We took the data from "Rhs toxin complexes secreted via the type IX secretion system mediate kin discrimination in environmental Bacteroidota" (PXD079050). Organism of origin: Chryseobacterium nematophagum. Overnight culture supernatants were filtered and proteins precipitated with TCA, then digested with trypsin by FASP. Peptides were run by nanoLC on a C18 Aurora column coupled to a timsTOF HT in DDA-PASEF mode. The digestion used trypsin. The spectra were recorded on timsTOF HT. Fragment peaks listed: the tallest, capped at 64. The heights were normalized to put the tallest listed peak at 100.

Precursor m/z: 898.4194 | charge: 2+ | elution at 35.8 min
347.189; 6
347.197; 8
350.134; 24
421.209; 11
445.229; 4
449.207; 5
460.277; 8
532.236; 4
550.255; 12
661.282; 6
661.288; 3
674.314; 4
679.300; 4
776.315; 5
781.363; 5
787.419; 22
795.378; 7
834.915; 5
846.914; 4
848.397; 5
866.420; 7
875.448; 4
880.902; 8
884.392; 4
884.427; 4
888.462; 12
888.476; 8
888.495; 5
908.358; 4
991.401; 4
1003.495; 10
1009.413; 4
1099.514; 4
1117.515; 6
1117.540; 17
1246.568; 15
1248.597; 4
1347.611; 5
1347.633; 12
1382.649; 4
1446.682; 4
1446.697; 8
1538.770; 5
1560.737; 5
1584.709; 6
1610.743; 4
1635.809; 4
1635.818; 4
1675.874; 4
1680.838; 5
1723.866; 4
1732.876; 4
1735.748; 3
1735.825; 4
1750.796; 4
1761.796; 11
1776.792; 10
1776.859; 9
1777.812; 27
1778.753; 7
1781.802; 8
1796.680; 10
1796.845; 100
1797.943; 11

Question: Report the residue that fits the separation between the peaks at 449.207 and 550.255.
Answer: For a gap of 101.048, the match is threonine (T), with residue mass 101.048.

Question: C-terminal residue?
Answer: Residue: lysine (K).

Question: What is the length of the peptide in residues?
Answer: A total of 16 residues.

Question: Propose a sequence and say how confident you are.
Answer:
* SFDVTENDTPETLAEK | 99%

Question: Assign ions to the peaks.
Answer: 347.189 (y3), 350.134 (b3), 421.209 (a4), 449.207 (b4), 460.277 (y4), 532.236 (b5-H2O), 550.255 (b5), 661.282 (b6-H2O), 674.314 (y12++), 679.300 (b6), 776.315 (b7-NH3), 781.363 (y14++), 787.419 (y7), 888.462 (y8), 908.358 (b8), 991.401 (b9-H2O), 1003.495 (y9), 1009.413 (b9), 1099.514 (y10-H2O), 1117.540 (y10), 1246.568 (y11), 1347.633 (y12), 1446.697 (y13)

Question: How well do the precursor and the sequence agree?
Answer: theoretical_mz=898.4153; error=+4.6 ppm.

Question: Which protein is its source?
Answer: Phosphoribosylglycinamide formyltransferase (purN, A0A3M7TIU1), residues 153 to 168.